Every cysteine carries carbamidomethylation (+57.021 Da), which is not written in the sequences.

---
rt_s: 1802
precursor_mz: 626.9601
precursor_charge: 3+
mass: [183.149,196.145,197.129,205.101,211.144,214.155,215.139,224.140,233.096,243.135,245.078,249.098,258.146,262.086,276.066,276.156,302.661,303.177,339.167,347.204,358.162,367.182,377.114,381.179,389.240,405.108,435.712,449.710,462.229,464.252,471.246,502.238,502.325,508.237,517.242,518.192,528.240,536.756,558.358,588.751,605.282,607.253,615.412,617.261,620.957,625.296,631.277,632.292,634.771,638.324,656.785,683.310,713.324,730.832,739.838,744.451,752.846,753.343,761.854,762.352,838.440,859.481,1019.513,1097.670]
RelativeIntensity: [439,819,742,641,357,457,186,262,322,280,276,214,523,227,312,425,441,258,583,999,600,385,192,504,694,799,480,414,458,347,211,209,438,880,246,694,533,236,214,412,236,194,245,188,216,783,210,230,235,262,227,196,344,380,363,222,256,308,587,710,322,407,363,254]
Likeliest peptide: QLDPLVVGQEHYDTAR with a calcium ion in place of two protons (+37.947 Da); the site is not settled, probability 90%
Fragment ions:
- 347.204: y3
- 508.237: y13^3
- 625.296: y5
- 762.352: y6
- 761.854: y13^2
- 339.167: b3-H2O
- 462.229: y4
- 214.155: a2
- 713.324: y12^2
- 753.343: y13-NH3^2
- 224.140: b2-H2O
- 752.846: y13-H2O^2
- 656.785: y11^2
- 620.957: precursor-H2O^3
- 607.253: y10^2

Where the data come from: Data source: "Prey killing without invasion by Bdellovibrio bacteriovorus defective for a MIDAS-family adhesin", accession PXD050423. Proteomics of empty E. coli prey bdelloplasts left after predation by a Bdellovibrio bacteriovorus mutant lacking the MIDAS adhesin gene bd0875. The aim was to show that predator proteins secreted during failed invasion remain in the dead prey. A single enriched sample was analysed. The sample: organism: Escherichia coli prey with Bdellovibrio bacteriovorus predator; strain: B. bacteriovorus HD100 Δbd0875 on E. coli S17-1; material: empty bdelloplasts enriched by Percoll gradient; genotype: predator deletion of bd0875 (MIDAS adhesin). enzyme=trypsin. Mass spectrometer Q Exactive, fragmentation HCD.